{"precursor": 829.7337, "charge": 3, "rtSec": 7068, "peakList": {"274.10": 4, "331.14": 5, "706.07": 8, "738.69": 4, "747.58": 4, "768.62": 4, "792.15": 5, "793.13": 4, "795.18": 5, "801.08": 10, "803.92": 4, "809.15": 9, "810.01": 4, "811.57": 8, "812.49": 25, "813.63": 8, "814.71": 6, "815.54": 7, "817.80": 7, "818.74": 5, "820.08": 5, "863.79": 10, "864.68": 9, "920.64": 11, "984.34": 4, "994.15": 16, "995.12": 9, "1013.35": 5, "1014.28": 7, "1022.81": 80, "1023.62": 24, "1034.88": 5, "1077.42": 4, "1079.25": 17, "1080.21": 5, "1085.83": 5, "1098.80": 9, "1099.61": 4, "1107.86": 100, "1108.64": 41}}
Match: SWGLGFLPQASIDLTPQTFNEK plus a calcium ion in place of two protons (+37.947 Da), site not determined [0.40]
Ion assignments: 274.10 = b2, 331.14 = b3, 706.07 = b13^2, 803.92 = b15-H2O^2, 815.54 = y14^2, 863.79 = y15^2, 920.64 = y16^2, 994.15 = y17^2, 1022.81 = y18^2, 1077.42 = y9, 1079.25 = y19^2, 1098.80 = y20-H2O^2, 1107.86 = y20^2

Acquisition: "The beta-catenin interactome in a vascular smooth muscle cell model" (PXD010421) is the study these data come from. The sample comes from Rattus norvegicus. Sample details: strain: A10 (ATCC CRL-1476); material: aortic vascular smooth muscle cells; medium: high glucose DMEM with 10% fetal bovine serum; treatment: anti-beta-catenin antibody pull-down; extract: immunoprecipitate eluate. The peptides result from digestion with trypsin. Spectra were recorded on LTQ Orbitrap Elite using CID fragmentation. Fragment masses are of low resolution, good to about 0.5 m/z.